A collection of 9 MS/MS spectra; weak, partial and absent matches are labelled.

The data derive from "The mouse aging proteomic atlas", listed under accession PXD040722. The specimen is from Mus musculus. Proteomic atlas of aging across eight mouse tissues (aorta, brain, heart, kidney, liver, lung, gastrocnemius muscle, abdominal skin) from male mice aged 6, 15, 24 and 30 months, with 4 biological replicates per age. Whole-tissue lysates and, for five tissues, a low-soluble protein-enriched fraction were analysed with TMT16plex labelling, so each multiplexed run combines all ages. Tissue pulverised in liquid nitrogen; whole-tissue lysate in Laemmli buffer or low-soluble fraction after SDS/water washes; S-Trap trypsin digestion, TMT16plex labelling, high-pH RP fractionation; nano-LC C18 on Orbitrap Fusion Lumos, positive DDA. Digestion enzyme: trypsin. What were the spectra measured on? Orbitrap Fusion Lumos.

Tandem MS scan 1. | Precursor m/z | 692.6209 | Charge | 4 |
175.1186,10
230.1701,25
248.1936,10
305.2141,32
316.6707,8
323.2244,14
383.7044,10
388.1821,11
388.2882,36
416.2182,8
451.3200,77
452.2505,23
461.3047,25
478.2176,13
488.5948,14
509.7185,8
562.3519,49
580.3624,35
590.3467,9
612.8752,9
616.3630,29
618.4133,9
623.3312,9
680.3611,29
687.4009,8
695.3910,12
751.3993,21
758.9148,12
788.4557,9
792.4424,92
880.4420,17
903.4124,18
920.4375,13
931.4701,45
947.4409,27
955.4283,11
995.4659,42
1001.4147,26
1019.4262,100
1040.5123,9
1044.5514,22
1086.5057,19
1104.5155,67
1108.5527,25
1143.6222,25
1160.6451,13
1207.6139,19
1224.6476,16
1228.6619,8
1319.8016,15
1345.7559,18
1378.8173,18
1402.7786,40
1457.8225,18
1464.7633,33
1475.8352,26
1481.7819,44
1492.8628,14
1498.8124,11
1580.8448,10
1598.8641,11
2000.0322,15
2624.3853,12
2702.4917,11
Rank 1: no reliable match

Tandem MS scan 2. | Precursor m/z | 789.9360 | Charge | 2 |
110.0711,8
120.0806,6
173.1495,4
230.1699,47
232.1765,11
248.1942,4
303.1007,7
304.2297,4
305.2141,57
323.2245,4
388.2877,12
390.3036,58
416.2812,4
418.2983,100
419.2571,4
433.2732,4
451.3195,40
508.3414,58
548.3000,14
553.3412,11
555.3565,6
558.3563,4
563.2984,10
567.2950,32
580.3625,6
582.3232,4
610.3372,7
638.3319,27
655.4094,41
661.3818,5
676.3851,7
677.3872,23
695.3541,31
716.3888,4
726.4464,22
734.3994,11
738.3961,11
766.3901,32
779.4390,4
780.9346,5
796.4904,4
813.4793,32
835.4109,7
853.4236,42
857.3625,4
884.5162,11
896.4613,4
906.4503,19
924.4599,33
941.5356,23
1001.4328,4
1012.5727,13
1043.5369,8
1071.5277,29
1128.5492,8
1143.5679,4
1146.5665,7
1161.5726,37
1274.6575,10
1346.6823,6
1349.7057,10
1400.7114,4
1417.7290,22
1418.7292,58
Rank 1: [+304.2071]-IC[+45.9877]AGASAFGK[+304.2071]
Confidence: 0.90
Species: Mus musculus
Fragment assignments: 418.2983 b1, 390.3036 a1, 508.3414 y2, 305.2141 tag ion, 853.4236 b6, 655.4094 y3, 451.3195 y1, 1161.5726 y9, 924.4599 b7, 813.4793 y5, 766.3901 b5, 567.2950 b2, 695.3541 b4, 1071.5277 b8, 638.3319 b3, 941.5356 y7, 726.4464 y4, 906.4503 b7-H2O, 1012.5727 y8, 884.5162 y6, 738.3961 a5, 1043.5369 a8, 1128.5492 b9, 610.3372 a3, 835.4109 b6-H2O, 120.0806 imm F, 780.9346 precursor-H2O²⁺, 896.4613 a7, 1143.5679 y9-H2O

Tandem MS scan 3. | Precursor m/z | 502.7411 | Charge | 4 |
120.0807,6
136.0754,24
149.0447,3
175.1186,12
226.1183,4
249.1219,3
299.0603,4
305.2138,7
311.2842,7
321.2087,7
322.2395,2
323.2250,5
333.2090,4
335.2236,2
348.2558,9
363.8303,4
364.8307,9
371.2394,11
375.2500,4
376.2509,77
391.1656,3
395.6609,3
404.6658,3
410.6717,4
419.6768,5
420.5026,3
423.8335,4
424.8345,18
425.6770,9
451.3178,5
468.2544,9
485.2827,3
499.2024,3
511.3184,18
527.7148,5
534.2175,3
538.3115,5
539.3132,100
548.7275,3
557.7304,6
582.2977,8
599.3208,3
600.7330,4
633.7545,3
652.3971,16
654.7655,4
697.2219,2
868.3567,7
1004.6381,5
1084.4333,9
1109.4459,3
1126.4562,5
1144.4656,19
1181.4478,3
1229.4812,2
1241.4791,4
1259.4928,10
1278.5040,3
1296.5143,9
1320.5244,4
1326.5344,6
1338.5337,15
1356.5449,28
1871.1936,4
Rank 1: not identified

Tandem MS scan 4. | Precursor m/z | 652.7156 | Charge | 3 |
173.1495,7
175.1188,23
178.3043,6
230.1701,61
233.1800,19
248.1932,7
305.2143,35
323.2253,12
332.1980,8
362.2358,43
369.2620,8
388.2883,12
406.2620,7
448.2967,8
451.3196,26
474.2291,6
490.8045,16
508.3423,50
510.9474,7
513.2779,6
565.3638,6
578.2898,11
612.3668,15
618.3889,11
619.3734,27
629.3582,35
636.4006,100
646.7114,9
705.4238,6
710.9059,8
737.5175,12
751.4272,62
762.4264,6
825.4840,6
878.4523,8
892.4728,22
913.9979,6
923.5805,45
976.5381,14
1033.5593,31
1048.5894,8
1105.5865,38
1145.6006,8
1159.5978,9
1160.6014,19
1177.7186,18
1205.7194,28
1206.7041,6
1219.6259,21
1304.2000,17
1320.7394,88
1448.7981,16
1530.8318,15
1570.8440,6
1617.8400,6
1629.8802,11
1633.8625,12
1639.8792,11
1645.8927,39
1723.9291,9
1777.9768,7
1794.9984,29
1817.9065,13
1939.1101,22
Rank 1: [TMTpro]-K[TMTpro]GEGPQN[Deamidated]QGK[TMTpro]
Confidence: 0.99
Species: Mus musculus
Fragment assignments: 636.4006 y3, 1320.7394 b7, 751.4272 y4, 508.3423 y2, 923.5805 b3, 305.2143 tag ion, 1033.5593 y7, 1205.7194 b6, 619.3734 y3-NH3, 451.3196 y1, 1219.6259 y9, 1177.7186 a6, 490.8045 b4²⁺, 1448.7981 b8, 976.5381 y6, 737.5175 b1, 618.3889 y3-H2O, 646.7114 precursor-H2O³⁺, 369.2620 b1²⁺

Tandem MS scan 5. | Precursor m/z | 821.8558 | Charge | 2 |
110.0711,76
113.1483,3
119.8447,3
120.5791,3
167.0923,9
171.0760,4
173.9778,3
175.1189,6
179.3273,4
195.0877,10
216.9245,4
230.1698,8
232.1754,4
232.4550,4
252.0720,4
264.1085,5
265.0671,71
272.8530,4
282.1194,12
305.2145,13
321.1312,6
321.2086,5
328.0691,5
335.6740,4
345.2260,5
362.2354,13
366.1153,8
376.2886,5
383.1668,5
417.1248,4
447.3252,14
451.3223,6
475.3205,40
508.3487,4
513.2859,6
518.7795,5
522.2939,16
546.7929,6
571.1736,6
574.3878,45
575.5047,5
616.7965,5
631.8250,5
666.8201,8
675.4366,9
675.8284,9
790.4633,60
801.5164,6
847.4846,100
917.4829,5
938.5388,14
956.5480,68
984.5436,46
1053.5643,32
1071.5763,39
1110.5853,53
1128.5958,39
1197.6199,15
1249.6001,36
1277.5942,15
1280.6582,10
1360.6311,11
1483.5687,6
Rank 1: [+304.2071]-GIVTDGHSGC[+45.9877]TPC[+45.9877]
Confidence: 0.90
Species: Mus musculus
Fragment assignments: 847.4846 b6, 110.0711 imm H, 265.0671 y2, 956.5480 a7, 790.4633 b5, 1110.5853 b9-H2O, 984.5436 b7, 574.3878 b3, 475.3205 b2, 1071.5763 b8, 1128.5958 b9, 1249.6001 a10, 1053.5643 b8-H2O, 1277.5942 b10, 447.3252 a2, 362.2354 b1, 305.2145 tag ion, 282.1194 internal GHS, 1360.6311 b11-H2O, 195.0877 internal GH, 167.0923 internal GH-CO, 675.4366 b4, 366.1153 y3, 264.1085 internal GHS-H2O

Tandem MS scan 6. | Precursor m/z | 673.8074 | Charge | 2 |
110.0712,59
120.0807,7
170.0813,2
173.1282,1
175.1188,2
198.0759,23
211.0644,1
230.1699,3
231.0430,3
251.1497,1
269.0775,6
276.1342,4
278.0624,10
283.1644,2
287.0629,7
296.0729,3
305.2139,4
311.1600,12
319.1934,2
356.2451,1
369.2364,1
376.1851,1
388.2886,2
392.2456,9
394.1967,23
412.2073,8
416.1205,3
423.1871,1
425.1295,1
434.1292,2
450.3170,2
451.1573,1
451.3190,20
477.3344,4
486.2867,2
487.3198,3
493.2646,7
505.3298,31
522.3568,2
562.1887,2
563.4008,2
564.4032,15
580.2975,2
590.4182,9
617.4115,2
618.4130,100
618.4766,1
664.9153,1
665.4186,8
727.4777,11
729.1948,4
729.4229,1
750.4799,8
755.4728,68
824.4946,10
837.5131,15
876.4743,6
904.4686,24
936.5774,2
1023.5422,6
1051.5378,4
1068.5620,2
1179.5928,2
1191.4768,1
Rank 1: [+304.2071]-SLLHC[+45.9877]FQC[+45.9877]
Confidence: 0.85
Species: Mus musculus
Fragment assignments: 618.4130 b3, 755.4728 b4, 110.0712 imm H, 505.3298 b2, 904.4686 b5, 727.4777 a4, 278.0624 y2-H2O, 392.2456 b1, 590.4182 a3, 120.0807 imm F, 287.0629 internal HC[+45.9877], 1023.5422 a6, 876.4743 a5, 276.1342 internal FQ, 477.3344 a2, 1051.5378 b6, 729.1948 y5, 305.2139 tag ion, 487.3198 b2-H2O, 296.0729 y2, 562.1887 internal HC[+45.9877]FQ, 1179.5928 b7, 434.1292 internal HC[+45.9877]F, 251.1497 internal LH, 369.2364 b4-H2O²⁺, 425.1295 y3-H2O

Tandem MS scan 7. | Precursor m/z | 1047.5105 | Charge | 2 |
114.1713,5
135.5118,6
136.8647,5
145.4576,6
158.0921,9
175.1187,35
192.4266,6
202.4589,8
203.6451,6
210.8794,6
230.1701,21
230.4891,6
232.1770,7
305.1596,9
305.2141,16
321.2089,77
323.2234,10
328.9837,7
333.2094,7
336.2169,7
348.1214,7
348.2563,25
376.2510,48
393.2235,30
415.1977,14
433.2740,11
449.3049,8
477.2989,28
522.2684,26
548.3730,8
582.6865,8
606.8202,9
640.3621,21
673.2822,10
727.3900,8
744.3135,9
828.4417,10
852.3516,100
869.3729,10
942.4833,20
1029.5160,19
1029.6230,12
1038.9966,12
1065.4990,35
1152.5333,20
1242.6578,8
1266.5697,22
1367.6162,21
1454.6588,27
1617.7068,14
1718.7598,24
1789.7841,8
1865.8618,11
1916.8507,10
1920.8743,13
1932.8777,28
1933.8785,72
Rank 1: [TMTpro]-ATYSTNSPVW[Dioxidation]EEAFR
Confidence: 0.85
Species: Mus musculus
Fragment assignments: 852.3516 y6-NH3, 376.2510 b1, 1065.4990 y8, 175.1187 y1, 393.2235 y3, 477.2989 b2, 1454.6588 y12, 522.2684 y4, 348.2563 a1, 1718.7598 y14, 1266.5697 y10, 1367.6162 y11, 640.3621 b3, 942.4833 b6, 1152.5333 y9, 1029.5160 b7, 305.2141 tag ion, 415.1977 internal PVW[Dioxidation], 1617.7068 y13, 1038.9966 precursor-NH3²⁺, 673.2822 internal PVW[Dioxidation]EE, 869.3729 y6, 828.4417 b5, 158.0921 y1-NH3, 744.3135 internal PVW[Dioxidation]EEA, 305.1596 y2-NH3, 727.3900 b4, 449.3049 a2, 348.1214 internal W[Dioxidation]E

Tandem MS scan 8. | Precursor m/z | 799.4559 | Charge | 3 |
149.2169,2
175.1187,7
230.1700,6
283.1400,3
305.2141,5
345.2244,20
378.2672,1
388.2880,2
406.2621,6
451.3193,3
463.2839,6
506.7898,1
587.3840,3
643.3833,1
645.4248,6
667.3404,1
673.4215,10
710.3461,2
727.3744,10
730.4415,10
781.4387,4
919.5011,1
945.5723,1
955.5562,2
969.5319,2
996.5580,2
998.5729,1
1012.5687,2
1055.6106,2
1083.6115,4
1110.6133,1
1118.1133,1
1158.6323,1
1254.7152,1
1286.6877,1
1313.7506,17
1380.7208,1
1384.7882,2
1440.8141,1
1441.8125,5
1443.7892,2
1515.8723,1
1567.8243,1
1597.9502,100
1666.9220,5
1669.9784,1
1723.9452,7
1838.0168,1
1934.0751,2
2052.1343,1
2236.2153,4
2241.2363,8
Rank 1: [TMTpro]-TGPIGPQGAPGK[TMTpro]P[Oxidation]GPDGLR
Confidence: 0.65
Fragment assignments: 345.2244 y3, 1313.7506 y10, 673.4215 b4, 727.3744 y7, 730.4415 b5, 175.1187 y1, 1723.9452 y15, 406.2621 b1, 463.2839 b2, 645.4248 a4, 1441.8125 y12, 305.2141 tag ion, 1666.9220 y14, 1083.6115 b9, 587.3840 internal PGK[TMTpro], 283.1400 internal GPQ, 1055.6106 a9, 1012.5687 b8, 1384.7882 y11, 1934.0751 y17, 710.3461 y7-NH3, 955.5562 b7, 2052.1343 b16, 1669.9784 b12, 378.2672 a1

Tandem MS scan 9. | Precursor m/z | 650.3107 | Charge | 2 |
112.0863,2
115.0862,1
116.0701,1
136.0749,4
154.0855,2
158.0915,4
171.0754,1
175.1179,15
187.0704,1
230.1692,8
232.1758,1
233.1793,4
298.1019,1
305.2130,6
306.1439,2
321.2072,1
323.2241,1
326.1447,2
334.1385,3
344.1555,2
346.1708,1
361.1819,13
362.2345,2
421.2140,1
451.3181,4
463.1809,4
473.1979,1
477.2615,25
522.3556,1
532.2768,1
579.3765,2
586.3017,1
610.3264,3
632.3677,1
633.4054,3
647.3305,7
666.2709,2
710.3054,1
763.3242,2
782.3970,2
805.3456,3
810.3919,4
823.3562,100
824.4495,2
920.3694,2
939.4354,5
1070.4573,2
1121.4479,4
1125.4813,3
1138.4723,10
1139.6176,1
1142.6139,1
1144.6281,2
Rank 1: [TMTpro]-GDP[Oxidation]GYEGER
Confidence: 0.90
Species: Mus musculus
Fragment assignments: 823.3562 y7, 477.2615 b2, 175.1179 y1, 361.1819 y3, 647.3305 b4, 305.2130 tag ion, 939.4354 b6, 463.1809 internal P[Oxidation]GYE, 136.0749 imm Y, 810.3919 b5, 158.0915 y1-NH3, 805.3456 y7-H2O, 334.1385 internal P[Oxidation]GY, 112.0863 imm R-NH3, 344.1555 y3-NH3, 782.3970 a5, 362.2345 b1, 920.3694 y8-H2O, 473.1979 y4-NH3, 171.0754 internal P[Oxidation]G, 710.3054 y6, 187.0704 internal EG